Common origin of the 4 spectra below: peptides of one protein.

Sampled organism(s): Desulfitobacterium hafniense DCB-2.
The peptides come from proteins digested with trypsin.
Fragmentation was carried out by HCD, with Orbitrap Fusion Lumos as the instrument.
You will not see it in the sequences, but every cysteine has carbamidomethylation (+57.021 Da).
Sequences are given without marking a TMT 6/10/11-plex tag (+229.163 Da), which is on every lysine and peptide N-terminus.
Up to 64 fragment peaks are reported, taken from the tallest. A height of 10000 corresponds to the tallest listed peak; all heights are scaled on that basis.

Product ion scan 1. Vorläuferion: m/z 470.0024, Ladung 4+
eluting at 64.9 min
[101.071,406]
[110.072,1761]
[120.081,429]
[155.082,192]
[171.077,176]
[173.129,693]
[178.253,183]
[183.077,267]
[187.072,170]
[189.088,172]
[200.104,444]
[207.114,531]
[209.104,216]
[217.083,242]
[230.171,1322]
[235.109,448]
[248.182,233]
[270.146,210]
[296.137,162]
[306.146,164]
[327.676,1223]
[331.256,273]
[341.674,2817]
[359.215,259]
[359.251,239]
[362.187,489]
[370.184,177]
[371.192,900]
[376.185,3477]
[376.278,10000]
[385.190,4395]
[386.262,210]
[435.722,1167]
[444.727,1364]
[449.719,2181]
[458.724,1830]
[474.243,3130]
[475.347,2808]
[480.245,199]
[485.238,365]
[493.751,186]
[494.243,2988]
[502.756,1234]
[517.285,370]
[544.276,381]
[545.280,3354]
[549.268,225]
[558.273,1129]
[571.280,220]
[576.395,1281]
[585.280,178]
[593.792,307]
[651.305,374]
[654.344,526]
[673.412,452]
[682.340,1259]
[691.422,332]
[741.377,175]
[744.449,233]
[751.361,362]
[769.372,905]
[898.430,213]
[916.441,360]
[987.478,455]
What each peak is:
- 376.278: y1
- 385.190: b5++
- 376.185: b5-H2O++
- 545.280: b3
- 474.243: b2
- 494.243: b7++
- 341.674: b4++
- 475.347: y2
- 449.719: b6-H2O++
- 458.724: b6++
- 110.072: immonium H
- 230.171: intact tag
- 576.395: y3
- 682.340: b4
- 558.273: b8++
- 769.372: b5
- 207.114: int. SF-CO
- 654.344: a4
- 987.478: b7
- 673.412: y4-H2O
- 235.109: int. SF
- 200.104: int. AQ
- 120.081: immonium F
- 101.071: immonium Q
- 651.305: b10++
- 517.285: a3
- 485.238: b7-H2O++
- 751.361: b12++
- 916.441: b6
- 691.422: y4
- 593.792: b9++
- 359.215: b1
- 217.083: int. DT
- 359.251: y1-NH3
- 744.449: y5-H2O
- 549.268: b8-H2O++
- 209.104: int. AH
- 898.430: b6-H2O
- 585.280: b9-NH3++
- 741.377: a5
- 189.088: int. DT-CO
- 187.072: int. DA
- 306.146: int. SFA
- 296.137: int. AHS
Shortlist: {"EDAHSFAQADTVK": 0.99}

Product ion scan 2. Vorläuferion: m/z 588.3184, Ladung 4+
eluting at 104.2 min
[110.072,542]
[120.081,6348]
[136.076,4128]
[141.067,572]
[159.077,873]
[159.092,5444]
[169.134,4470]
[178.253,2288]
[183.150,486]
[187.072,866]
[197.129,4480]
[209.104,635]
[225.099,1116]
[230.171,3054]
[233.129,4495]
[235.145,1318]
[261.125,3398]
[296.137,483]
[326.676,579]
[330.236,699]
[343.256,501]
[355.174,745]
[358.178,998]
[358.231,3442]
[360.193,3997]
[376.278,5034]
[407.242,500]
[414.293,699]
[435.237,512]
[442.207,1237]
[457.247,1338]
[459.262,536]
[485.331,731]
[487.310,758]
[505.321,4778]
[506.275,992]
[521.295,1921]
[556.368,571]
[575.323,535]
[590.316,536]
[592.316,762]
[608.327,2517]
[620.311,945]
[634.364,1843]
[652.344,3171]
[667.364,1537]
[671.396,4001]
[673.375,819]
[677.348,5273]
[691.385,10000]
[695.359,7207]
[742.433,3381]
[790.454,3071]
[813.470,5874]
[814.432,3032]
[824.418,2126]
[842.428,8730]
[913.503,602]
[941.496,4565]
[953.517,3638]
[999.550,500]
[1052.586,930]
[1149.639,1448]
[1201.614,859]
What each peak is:
- 691.385: y4
- 842.428: b5
- 695.359: b4
- 120.081: immonium F
- 677.348: b4-H2O
- 376.278: y1
- 505.321: y2
- 941.496: b6
- 233.129: int. PY-CO
- 197.129: int. VP
- 169.134: int. VP-CO
- 136.076: immonium Y
- 360.193: int. VPY
- 953.517: y6
- 358.231: b1
- 261.125: int. PY
- 790.454: y5
- 230.171: intact tag
- 814.432: a5
- 608.327: b3
- 824.418: b5-H2O
- 521.295: b2
- 634.364: y3
- 667.364: a4
- 1149.639: y8
- 457.247: int. VPYP
- 358.178: int. PYP
- 620.311: int. PYPVY
- 1052.586: y7
- 159.077: int. GE-CO
- 187.072: int. GE
- 1201.614: b8
- 673.375: y4-H2O
- 487.310: y2-H2O
- 330.236: a1
- 913.503: a6
- 590.316: b3-H2O
- 459.262: int. PVYV
- 575.323: y8++
Shortlist: {"QYSSFVPYPVYVGEEK": 0.99}

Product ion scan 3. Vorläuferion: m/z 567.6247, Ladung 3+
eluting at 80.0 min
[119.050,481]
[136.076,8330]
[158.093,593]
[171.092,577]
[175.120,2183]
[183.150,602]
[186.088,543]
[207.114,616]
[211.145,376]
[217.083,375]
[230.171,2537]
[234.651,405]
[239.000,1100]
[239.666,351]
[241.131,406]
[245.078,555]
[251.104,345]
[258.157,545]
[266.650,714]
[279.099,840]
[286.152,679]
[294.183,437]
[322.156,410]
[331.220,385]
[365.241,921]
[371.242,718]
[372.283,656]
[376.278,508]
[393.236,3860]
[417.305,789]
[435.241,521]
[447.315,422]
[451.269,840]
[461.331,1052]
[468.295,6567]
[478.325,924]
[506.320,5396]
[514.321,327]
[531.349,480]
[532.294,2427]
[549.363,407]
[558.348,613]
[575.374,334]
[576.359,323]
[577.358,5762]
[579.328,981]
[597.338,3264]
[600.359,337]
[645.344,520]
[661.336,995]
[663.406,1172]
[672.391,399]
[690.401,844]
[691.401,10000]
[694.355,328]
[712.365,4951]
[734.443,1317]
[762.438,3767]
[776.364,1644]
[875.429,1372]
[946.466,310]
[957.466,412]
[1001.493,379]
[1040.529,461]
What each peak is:
- 691.401: b4
- 136.076: immonium Y
- 468.295: y4-CH4SO
- 577.358: b3
- 506.320: b2
- 712.365: y6-CH4SO
- 393.236: b1
- 762.438: b5
- 597.338: y5-CH4SO
- 230.171: intact tag
- 532.294: y4
- 175.120: y1
- 776.364: y6
- 875.429: y7-CH4SO
- 734.443: a5
- 663.406: a4
- 661.336: y5
- 478.325: a2
- 365.241: a1
- 279.099: int. YD
- 371.242: y3-CH4SO
- 266.650: y4++
- 183.150: int. PL-CO
- 158.093: y1-NH3
- 245.078: int. DE
- 258.157: y2-CH4SO
- 186.088: int. AN
- 435.241: y3
- 1040.529: b7
- 322.156: y2
- 549.363: a3
- 234.651: y4-CH4SO++
- 211.145: int. PL
- 217.083: int. DE-CO
- 251.104: int. YD-CO
- 946.466: y8-CH4SO
Shortlist: {"YIANAYDEPLM[+15.9949]R": 0.99}

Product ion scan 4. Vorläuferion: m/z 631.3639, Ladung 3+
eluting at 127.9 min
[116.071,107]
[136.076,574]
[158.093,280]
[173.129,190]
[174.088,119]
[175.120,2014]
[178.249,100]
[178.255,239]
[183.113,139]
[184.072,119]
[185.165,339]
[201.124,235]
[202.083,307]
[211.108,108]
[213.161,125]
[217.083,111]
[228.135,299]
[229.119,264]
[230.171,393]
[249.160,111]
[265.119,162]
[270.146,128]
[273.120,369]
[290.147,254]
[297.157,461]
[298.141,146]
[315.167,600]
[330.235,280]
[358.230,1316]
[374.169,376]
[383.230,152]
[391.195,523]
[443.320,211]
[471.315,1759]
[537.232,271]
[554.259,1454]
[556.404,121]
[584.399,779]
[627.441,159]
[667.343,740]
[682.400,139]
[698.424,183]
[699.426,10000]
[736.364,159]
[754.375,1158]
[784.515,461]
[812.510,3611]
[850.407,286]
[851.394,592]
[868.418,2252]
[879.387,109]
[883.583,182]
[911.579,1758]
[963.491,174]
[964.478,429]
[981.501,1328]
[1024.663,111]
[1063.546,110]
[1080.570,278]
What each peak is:
- 699.426: b4
- 812.510: b5
- 868.418: y7
- 175.120: y1
- 471.315: b2
- 911.579: b6
- 554.259: y4
- 981.501: y8
- 358.230: b1
- 754.375: y6
- 584.399: b3
- 667.343: y5
- 315.167: int. INS
- 851.394: y7-NH3
- 136.076: immonium Y
- 391.195: y3
- 784.515: a5
- 297.157: int. INS-H2O
- 964.478: y8-NH3
- 230.171: intact tag
- 374.169: y3-NH3
- 273.120: y2-NH3
- 185.165: int. IV-CO
- 202.083: int. NS
- 228.135: int. IN
- 850.407: y7-H2O
- 158.093: y1-NH3
- 330.235: a1
- 1080.570: y9
- 537.232: y4-NH3
- 229.119: int. LD
- 290.147: y2
- 201.124: int. SL
- 443.320: a2
- 173.129: int. SL-CO
- 883.583: a6
- 963.491: y8-H2O
- 265.119: int. YT
- 736.364: y6-H2O
- 183.113: int. SL-H2O
- 682.400: b4-NH3
- 213.161: int. IV
- 556.404: a3
- 184.072: int. NS-H2O
- 174.088: int. NS-CO
- 1024.663: b7
- 217.083: int. TD
- 1063.546: y9-NH3
Shortlist: {"QLLDIVINSLYTDR": 0.99}

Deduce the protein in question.
Chaperone protein HtpG (htpG, Q24VT7).

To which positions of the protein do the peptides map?
QLLDIVINSLYTDR (15-28), EDAHSFAQADTVK (182-194), QYSSFVPYPVYVGEEK (199-214), YIANAYDEPLMR (240-251).

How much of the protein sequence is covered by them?
A total of 55 of 614 residues (9%).